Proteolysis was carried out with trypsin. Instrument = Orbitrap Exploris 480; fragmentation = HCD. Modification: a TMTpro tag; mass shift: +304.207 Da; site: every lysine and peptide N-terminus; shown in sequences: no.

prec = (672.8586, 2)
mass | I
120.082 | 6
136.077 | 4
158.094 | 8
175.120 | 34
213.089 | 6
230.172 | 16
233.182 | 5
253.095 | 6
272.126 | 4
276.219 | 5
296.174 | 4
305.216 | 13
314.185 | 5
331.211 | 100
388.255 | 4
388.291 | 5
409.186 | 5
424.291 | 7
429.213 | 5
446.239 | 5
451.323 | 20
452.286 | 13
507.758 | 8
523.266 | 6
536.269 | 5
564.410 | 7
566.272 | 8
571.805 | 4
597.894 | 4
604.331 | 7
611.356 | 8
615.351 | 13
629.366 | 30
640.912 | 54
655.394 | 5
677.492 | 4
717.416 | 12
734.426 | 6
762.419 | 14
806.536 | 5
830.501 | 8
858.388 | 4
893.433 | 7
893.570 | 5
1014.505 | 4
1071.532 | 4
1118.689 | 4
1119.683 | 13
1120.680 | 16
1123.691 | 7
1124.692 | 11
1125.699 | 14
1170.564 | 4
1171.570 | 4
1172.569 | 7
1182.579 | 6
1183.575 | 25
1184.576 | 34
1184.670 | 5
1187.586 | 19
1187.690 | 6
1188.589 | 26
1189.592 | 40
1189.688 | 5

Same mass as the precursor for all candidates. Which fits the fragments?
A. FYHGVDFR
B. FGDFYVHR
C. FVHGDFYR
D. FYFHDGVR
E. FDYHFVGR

D - FYFHDGVR. The b and y ion matches total 4 for A, 3 for B, 3 for C, 11 for D and 6 for E.

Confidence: 0.99
Fragment ions: 120.082 (imm F), 136.077 (imm Y), 158.094 (y1-NH3), 175.120 (y1), 272.126 (int(DGV)), 305.216 (cleaved tag), 314.185 (y3-NH3), 331.211 (y3), 409.186 (int(HDGV)), 424.291 (a1), 429.213 (y4-NH3), 446.239 (y4), 452.286 (b1), 507.758 (b5 2+), 536.269 (b6 2+), 566.272 (y5-NH3), 615.351 (b2), 734.426 (a3), 762.419 (b3), 893.433 (y7), 1014.505 (b5), 1071.532 (b6)